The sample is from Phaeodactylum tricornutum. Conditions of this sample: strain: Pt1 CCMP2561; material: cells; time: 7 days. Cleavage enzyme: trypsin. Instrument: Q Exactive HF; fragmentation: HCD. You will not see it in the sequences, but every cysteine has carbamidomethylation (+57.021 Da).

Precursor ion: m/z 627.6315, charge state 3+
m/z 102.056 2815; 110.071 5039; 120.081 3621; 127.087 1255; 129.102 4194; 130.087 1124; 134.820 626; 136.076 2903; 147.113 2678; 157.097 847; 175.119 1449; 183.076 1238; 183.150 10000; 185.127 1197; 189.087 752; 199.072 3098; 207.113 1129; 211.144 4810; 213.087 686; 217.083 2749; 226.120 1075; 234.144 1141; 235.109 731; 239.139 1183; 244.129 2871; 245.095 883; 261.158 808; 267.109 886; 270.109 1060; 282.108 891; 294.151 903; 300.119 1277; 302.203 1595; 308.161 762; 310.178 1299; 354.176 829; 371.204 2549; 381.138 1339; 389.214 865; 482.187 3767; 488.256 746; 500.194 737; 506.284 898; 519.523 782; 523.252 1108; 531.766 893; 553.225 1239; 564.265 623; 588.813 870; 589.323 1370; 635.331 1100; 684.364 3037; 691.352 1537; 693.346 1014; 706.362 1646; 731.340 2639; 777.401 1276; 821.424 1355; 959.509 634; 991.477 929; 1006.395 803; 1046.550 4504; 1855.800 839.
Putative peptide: [Gln->pyro-Glu]-QASETAALASM[Oxidation]HAIEHSK (0.90)
Elemental formula: C78H125N23O29S
Precursor error: -0.4 ppm
Cleavages seen: 8 of 17
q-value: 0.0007
Taxon: Phaeodactylum tricornutum
Precursor neutral mass: 1879.873 Da
Order not shown by the fragments: Q1-A2, E4-T5, A6-M11, A13-E15
Fragment matches: 110.071 -> Imm-H, 129.102 -> y1-H2O, 482.187 -> b5-H2O, 684.364 -> y6, 244.129 -> int(TAA), 102.056 -> Imm-E, 147.113 -> y1, 371.204 -> y3, 691.352 -> y13++, 821.424 -> y7, 381.138 -> b4-H2O, 553.225 -> b6-H2O, 183.076 -> b2, 234.144 -> y2, 130.087 -> y1-NH3, 226.120 -> int(TAA-H2O), 270.109 -> b3, 354.176 -> y3-NH3, 500.194 -> b5